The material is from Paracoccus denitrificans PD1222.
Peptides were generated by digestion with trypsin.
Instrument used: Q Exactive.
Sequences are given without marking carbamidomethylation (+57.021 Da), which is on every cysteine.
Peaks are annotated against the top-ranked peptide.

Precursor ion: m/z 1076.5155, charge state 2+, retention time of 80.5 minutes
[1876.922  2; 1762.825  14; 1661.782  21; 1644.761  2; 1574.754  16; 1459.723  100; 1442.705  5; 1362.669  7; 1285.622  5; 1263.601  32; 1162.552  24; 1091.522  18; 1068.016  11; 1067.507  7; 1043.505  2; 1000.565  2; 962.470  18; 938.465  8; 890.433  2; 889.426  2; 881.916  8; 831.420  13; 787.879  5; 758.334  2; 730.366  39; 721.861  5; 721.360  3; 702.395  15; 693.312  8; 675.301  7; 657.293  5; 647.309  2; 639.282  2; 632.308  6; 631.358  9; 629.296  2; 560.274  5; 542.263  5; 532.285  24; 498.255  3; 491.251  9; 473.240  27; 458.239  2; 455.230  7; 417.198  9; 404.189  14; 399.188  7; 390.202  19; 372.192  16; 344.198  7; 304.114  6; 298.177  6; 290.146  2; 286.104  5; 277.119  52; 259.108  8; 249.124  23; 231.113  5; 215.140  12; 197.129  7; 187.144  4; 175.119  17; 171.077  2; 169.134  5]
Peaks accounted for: 175.119 is y1 +R; 290.146 is y2 +D; 404.189 is y3 +N; 532.285 is y4 +K; 631.358 is y5 +V; 702.395 is y6 +A; 962.470 is y8 +ME; 1091.522 is y9 +E; 1162.552 is y10 +A; 1263.601 is y11 +T; 632.308 is y11++; 1362.669 is y12 +V; 1459.723 is y13 +P; 730.366 is y13++; 1574.754 is y14 +D; 787.879 is y14++; 1661.782 is y15 +S; 1762.825 is y16 +T; 881.916 is y16++; 938.465 is y17++ +L; 277.119 is b2 +EF; 390.202 is b3 +L; 491.251 is b4 +T; 693.312 is b6 +SD; 889.426 is b8 +PV; 1442.705 is y13-NH3; 721.360 is y13-H2O++; 1644.761 is y15-NH3; 259.108 is b2-H2O; 372.192 is b3-H2O; 473.240 is b4-H2O; 560.274 is b5-H2O; 675.301 is b6-H2O; 1043.505 is b10-H2O; 249.124 is a2; 1067.507 is precursor-H2O++; 169.134 is internal PV-CO; 187.144 is internal LT-CO; 197.129 is internal PV; 215.140 is internal LT; 286.104 is internal TSD-H2O; 298.177 is internal PVT; 304.114 is internal TSD; 399.188 is internal SDPV; 417.198 is internal LTSD; 498.255 is internal PVTAE; 629.296 is internal PVTAEM; 721.861 is y13-H2O++ isotope; 1068.016 is precursor-H2O++ isotope
Candidates, best first:
1. EFLTSDPVTAEMEAVKNDR (99%)
Mods: none
Calculated monoisotopic mass: 2151.0154 Da
Error: +0.5 ppm
Bonds covered: 16 of 18
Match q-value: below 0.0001
Source protein: Periplasmic binding protein (Pden_1362, A1B1R9)
Position in protein: 285-303
Species: Paracoccus denitrificans